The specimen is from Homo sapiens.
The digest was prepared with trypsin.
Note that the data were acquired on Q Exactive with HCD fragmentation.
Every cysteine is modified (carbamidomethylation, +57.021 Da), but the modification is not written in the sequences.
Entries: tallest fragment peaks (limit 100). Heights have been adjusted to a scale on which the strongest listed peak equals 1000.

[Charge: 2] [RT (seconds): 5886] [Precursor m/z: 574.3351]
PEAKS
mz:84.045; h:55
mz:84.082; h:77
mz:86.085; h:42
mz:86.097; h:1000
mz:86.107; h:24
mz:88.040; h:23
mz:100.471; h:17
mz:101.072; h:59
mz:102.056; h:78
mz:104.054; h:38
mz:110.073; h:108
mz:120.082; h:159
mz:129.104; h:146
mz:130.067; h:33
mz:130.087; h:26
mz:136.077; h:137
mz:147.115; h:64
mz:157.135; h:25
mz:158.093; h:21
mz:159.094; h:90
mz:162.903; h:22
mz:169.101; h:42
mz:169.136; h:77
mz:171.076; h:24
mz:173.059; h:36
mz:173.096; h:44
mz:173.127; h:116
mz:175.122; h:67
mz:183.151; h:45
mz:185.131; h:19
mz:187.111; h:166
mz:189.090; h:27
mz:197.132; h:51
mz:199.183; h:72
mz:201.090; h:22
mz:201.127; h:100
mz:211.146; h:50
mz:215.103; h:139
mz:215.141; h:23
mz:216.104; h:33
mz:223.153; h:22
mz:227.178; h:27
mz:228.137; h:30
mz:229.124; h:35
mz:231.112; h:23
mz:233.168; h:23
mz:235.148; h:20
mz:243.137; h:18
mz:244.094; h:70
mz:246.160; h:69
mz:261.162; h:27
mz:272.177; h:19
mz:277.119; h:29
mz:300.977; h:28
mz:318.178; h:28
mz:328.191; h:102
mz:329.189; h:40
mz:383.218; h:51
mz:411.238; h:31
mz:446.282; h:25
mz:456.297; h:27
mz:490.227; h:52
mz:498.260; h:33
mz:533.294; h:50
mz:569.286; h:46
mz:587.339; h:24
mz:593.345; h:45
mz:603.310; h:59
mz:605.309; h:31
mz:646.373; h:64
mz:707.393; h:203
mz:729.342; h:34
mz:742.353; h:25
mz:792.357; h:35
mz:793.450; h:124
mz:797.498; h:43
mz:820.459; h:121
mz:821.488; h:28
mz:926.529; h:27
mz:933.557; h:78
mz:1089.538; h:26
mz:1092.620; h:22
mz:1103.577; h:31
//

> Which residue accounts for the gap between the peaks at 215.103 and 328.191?
The gap amounts to 113.088; the matching residue is leucine or isoleucine (L/I) at residue mass 113.084.

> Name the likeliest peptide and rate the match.
  DVLINFASLR (99%)

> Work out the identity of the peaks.
86.10 (Imm-L/I), 88.04 (a1), 120.08 (Imm-F), 158.09 (y1-NH3), 175.12 (y1), 187.11 (a2), 215.10 (b2), 328.19 (b3), 446.28 (y4), 593.35 (y5), 707.39 (y6), 820.46 (y7), 933.56 (y8)

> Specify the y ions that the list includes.
y1, y4, y5, y6, y7 and y8.

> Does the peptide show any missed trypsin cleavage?
There are none.

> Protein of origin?
ATP-citrate synthase (ACLY, P53396), residues 567 to 576.

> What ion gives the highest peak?
The peak at m/z 86.097 comes from Imm-L/I, that is, the immonium ion of leucine or isoleucine.